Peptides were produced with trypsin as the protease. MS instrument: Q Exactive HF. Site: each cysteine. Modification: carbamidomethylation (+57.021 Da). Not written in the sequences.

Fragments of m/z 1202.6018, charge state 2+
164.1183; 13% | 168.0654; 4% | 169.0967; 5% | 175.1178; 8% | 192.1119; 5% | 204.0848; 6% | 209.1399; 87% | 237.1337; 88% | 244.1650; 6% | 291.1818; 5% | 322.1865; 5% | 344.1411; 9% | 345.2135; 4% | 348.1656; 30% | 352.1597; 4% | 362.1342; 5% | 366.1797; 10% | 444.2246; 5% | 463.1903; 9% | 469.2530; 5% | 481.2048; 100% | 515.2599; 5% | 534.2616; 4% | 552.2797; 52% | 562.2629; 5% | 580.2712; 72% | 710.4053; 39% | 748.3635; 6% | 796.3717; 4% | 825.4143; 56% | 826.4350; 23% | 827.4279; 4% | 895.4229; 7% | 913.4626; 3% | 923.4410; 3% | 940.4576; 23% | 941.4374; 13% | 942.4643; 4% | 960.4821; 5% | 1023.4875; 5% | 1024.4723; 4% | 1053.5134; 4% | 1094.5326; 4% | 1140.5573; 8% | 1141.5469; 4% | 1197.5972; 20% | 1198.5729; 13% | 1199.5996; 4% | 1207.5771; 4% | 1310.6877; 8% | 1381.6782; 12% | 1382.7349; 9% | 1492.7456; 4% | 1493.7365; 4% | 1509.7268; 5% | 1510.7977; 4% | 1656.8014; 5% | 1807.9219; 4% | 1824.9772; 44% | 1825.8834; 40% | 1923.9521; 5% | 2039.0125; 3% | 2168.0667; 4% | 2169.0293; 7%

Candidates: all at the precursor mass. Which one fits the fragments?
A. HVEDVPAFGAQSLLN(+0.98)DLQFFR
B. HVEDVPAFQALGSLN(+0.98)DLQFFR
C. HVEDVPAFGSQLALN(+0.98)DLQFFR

Choose B, HVEDVPAFQALGSLN(+0.98)DLQFFR. Matched fragment ions of the b and y series: 16 for A, 20 for B and 15 for C.

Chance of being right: 0.99
Ion assignments: 169.10 int(PA); 175.12 y1; 209.14 a2; 237.13 b2; 322.19 y2; 348.17 b3-H2O; 366.18 b3; 444.22 int(PAFQ); 463.19 b4-H2O; 469.25 y3; 481.20 b4; 515.26 int(PAFQA); 552.28 a5; 562.26 b5-H2O; 580.27 b5; 710.41 y5; 748.36 b7; 825.41 y6; 895.42 b8; 923.44 y7-NH3; 940.46 y7; 1023.49 b9; 1094.53 b10; 1140.56 y9; 1197.60 y10; 1310.69 y11; 1492.75 y13-NH3; 1493.74 y13-NH3 13C; 1807.92 b17; 2039.01 y18; 2168.07 y19